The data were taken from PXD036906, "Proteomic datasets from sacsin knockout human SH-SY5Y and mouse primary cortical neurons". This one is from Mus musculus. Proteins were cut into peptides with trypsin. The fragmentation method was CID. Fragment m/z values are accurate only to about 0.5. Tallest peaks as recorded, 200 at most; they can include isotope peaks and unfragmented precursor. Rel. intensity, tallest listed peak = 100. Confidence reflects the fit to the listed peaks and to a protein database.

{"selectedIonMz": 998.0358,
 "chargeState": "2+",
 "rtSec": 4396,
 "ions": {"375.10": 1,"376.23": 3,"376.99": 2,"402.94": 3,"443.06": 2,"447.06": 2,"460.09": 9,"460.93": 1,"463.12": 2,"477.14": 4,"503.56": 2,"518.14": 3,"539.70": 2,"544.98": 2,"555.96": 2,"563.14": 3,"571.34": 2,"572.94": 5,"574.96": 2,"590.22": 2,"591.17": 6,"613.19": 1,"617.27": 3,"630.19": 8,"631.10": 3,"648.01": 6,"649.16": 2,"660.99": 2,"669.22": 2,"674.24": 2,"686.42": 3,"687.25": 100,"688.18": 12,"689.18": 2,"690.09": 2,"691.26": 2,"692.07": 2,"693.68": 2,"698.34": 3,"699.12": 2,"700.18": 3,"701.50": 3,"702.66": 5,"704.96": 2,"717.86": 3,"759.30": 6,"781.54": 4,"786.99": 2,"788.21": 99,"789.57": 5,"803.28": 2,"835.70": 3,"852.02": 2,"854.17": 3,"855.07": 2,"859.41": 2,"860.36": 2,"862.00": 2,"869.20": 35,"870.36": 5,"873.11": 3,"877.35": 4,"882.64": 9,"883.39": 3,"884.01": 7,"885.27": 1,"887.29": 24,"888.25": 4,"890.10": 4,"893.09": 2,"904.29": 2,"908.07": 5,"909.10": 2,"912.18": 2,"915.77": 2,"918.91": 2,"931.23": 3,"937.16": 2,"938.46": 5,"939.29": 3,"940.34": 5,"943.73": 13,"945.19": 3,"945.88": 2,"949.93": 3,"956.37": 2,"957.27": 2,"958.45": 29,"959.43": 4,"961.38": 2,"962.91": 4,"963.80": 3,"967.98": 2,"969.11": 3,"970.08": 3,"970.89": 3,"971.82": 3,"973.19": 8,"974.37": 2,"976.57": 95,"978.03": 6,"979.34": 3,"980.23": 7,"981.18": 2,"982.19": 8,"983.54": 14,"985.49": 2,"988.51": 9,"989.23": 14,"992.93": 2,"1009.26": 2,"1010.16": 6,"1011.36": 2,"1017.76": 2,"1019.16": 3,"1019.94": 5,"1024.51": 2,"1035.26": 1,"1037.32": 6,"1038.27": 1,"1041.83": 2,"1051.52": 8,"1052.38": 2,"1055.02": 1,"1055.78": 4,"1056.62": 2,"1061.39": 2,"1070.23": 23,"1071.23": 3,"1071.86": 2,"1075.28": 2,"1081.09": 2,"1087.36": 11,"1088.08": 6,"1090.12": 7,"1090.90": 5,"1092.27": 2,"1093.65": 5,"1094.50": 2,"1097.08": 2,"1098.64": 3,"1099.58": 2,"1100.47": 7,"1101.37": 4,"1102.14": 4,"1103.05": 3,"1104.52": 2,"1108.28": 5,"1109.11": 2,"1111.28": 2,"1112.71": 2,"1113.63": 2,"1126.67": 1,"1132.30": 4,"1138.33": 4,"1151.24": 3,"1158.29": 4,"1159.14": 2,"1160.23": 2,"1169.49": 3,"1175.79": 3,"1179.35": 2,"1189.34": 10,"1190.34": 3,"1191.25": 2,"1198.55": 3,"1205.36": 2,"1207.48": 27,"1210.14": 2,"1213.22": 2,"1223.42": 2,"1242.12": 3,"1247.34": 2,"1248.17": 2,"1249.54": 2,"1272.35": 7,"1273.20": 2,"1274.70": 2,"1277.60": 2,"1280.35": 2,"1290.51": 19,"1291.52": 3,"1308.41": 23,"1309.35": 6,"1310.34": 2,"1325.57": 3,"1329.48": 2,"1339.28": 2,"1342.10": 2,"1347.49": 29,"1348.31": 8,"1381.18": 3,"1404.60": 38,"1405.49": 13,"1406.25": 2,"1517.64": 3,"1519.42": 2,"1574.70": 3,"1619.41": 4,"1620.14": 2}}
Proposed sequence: EQYGLGPYEAVTPLTK(+229.16)
Est. probability: 99%
Mods: a TMT 6/10/11-plex tag on K16; Elemental formula: C89[13C]4H144N19[15N]O28; Share of listed intensity explained: 45%; Bond coverage: 12 of 15; Neutral mass: 1994.057 Da; Residues the ladder does not order: E1-Q2, P7-Y8, P13-L14
Assigned peaks: [(376.23, "y1+"), (477.14, "y2+"), (687.25, "y4+"), (788.21, "y5+"), (887.29, "y6+"), (958.45, "y7+"), (1087.36, "y8+"), (1347.49, "y10+"), (1404.60, "y11+"), (1517.64, "y12+"), (1574.70, "y13+"), (869.20, "y14++"), (591.17, "b5+"), (1037.32, "b9+"), (1108.28, "b10+"), (1207.48, "b11+"), (1308.41, "b12+"), (402.94, "b3-H2O+"), (630.19, "b6-H2O+"), (1189.34, "b11-H2O+"), (1290.51, "b12-H2O+"), (563.14, "a5+"), (460.09, "b4-H2O+ or y2-NH3+"), (688.18, "y4+ 13C"), (888.25, "y6+ 13C"), (959.43, "y7+ 13C"), (1038.27, "b9+ 13C"), (1109.11, "b10+ 13C"), (1309.35, "b12+ 13C"), (1348.31, "y10+ 13C")]